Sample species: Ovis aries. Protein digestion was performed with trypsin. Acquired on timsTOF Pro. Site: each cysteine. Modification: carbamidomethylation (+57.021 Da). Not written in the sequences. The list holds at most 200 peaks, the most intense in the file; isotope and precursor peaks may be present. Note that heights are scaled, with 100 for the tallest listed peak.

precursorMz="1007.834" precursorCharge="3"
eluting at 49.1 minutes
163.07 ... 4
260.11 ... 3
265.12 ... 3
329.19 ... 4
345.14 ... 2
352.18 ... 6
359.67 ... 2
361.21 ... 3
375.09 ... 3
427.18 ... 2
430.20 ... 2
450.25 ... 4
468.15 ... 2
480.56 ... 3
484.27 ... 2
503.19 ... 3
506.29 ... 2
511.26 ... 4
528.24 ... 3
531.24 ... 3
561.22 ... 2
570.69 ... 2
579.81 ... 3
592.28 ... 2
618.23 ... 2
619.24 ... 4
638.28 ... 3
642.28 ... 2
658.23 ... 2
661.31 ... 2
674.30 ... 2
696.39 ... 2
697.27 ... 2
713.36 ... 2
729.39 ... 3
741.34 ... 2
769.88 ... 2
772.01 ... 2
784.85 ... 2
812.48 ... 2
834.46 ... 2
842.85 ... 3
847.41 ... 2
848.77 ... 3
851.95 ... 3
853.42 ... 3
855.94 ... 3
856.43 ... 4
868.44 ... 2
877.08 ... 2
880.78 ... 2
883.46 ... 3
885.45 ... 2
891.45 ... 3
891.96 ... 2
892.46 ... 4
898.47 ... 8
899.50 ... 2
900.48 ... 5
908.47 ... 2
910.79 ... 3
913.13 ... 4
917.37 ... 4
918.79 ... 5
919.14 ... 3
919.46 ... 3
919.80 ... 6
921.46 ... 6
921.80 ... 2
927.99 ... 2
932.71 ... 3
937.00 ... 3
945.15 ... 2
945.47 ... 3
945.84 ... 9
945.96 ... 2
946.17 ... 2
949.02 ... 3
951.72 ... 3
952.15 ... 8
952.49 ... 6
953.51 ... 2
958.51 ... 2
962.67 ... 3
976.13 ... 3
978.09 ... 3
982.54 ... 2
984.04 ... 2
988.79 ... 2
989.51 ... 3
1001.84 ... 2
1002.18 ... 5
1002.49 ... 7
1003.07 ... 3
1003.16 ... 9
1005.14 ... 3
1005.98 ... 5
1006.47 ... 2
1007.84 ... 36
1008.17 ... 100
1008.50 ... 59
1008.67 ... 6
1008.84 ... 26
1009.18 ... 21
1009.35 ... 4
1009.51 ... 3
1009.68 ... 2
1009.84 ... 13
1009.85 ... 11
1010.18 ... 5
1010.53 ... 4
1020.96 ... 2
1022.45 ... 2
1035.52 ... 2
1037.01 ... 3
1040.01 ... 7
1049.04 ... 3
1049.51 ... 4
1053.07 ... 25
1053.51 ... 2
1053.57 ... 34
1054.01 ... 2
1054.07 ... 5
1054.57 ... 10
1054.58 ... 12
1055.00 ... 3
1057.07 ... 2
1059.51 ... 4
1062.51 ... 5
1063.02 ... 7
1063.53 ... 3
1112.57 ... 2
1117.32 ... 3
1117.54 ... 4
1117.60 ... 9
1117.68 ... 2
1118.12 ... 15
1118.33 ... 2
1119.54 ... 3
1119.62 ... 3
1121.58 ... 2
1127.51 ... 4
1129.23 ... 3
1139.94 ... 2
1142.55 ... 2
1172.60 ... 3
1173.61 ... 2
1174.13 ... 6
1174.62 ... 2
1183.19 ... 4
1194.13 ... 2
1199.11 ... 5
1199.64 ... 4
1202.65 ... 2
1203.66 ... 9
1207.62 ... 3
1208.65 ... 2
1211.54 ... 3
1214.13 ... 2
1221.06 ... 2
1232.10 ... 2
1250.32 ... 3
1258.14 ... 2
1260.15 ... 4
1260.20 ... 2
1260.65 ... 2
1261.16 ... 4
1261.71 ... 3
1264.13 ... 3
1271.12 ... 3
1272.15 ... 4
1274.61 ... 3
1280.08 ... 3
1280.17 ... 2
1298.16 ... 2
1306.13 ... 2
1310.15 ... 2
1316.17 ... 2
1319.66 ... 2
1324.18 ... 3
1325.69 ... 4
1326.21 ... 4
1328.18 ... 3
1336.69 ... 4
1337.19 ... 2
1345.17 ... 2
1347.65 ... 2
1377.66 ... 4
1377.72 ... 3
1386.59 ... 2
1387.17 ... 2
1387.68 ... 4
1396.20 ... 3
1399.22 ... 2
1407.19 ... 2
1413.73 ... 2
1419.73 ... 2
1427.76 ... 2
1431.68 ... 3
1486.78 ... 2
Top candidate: GMADQDGLEPIIDKPLDDSLPLEMVGPR
P(correct): 90%
Modified residues: none | Chemical formula: C130H213N33O45S2 | Monoisotopic mass: 3020.4835 Da | Share of listed intensity explained: 44% | Backbone bonds with an ion: 15 of 27 | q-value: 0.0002 | Order not shown by the fragments: G1-M2, P10-I11, D13-L16, D17-S19, P21-E23, M24-V25, G26-R28
Fragment assignments: b3 = 260.11; y3 = 329.19; b5 = 503.19; y9^2 = 506.29; b6 = 618.23; b7-17 = 658.23; b16^2 = 847.41; y16^2 = 891.45; y8 = 898.47; b9 = 917.37; y25^3 = 921.46; y25^3+i = 921.80; y26^3 = 945.15; precursor-18^3 = 1001.84; precursor-17^3 = 1002.18; b19^2 = 1005.98; precursor^3 = 1007.84; precursor^3+i = 1008.17; precursor^3+2i = 1008.50; precursor^3+3i = 1008.84; y19^2 = 1053.07; b20-18^2 = 1053.51; y19^2+i = 1053.57; b20-18^2+i = 1054.01; y19^2+2i = 1054.07; y19^2+3i = 1054.57; y19^2+3i = 1054.58; b20^2 = 1062.51; b20^2+i = 1063.02; y20^2 = 1117.60; b11 = 1127.51; y21^2 = 1174.13; y22-17^2 = 1194.13; y22^2 = 1202.65; b23^2 = 1232.10; y23^2 = 1260.15; y23^2+i = 1260.65; y23^2+2i = 1261.16; y24^2 = 1324.18